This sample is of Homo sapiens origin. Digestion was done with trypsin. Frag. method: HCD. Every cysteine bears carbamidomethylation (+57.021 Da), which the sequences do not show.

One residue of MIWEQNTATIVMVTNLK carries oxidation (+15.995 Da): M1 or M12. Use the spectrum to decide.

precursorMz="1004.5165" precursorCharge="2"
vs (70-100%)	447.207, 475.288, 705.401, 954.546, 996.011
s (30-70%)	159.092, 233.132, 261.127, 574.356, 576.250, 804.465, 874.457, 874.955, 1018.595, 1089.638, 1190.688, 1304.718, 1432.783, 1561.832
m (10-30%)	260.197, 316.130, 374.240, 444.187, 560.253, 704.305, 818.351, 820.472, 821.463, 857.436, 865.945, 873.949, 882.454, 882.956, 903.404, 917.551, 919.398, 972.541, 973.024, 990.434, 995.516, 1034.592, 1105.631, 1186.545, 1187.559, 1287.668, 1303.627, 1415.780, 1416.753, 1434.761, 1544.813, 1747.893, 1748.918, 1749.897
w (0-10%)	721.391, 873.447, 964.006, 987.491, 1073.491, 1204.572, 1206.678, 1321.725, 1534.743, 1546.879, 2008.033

Evidence: b3 at 447.207, y6 at 705.401 and y7 at 804.465. Fits M1. Does not fit M12. The site turns out to be M1: M[Oxidation]IWEQNTATIVMVTNLK.

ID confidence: confident
Peak identities:
475.288,y4
996.011,precursor-NH3 2+
447.207,b3
705.401,y6
804.465,y7
874.955,y15 2+ iso1
233.132,a2
1304.718,y12
1018.595,y9
1432.783,y13
576.250,b4
1089.638,y10
874.457,y15 2+
261.127,b2
1561.832,y14
574.356,y5
1190.688,y11
159.092,imm(W)
917.551,y8
704.305,b5
995.516,precursor-H2O 2+
865.945,y15-NH3 2+
374.240,y3
1747.893,y15
919.398,b7
316.130,int WE
818.351,b6
444.187,int WEQ
1303.627,b11
260.197,y2
990.434,b8
1544.813,y14-NH3
1204.572,b10
2008.033,precursor